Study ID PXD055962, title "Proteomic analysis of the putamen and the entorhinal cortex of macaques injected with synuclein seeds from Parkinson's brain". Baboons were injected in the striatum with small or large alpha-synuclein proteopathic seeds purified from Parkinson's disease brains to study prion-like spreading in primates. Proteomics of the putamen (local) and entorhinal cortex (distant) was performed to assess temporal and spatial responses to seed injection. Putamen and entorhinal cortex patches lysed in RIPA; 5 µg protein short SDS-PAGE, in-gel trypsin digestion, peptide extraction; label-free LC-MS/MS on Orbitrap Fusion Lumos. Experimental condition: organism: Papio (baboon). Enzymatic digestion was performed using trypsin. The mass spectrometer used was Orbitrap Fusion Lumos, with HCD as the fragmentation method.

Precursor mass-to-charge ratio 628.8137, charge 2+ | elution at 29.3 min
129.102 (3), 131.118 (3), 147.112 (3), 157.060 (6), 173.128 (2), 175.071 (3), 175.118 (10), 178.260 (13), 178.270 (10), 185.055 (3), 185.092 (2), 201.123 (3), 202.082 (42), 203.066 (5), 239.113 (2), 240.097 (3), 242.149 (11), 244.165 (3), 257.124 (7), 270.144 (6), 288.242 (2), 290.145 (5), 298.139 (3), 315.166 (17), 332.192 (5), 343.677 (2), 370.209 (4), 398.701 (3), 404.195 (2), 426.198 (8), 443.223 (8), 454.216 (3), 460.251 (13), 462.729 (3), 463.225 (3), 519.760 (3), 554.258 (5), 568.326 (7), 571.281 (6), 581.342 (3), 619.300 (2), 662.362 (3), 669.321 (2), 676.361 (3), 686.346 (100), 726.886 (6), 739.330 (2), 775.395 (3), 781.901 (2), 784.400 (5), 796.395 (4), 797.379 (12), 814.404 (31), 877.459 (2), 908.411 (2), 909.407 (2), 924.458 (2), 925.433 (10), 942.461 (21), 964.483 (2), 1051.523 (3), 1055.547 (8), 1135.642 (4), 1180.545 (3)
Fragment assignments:
ion	m/z
y1 +R	175.118
y2 +D	290.145
y4 +GI	460.251
y6 +PE	686.346
y6 2+	343.677
y7 +Q	814.404
y8 +Q	942.461
y9 +L	1055.547
b2 +SN	202.082
b3 +L	315.166
b4 +Q	443.223
b5 +Q	571.281
b7 +PE	797.379
y6-NH3	669.321
y7-H2O	796.395
y7-H2O 2+	398.701
y8-H2O	924.458
y8-NH3	925.433
y8-H2O 2+	462.729
y8-NH3 2+	463.225
y9-NH3 2+	519.760
b2-NH3	185.055
b3-NH3	298.139
b4-NH3	426.198
b5-NH3	554.258
internal LQ	242.149
internal QQ	257.124
internal LQQ	370.209
Top hit: SNLQQPEGIDR (almost certain, 99%)
Mods: none
Elemental formula: C51H85N17O20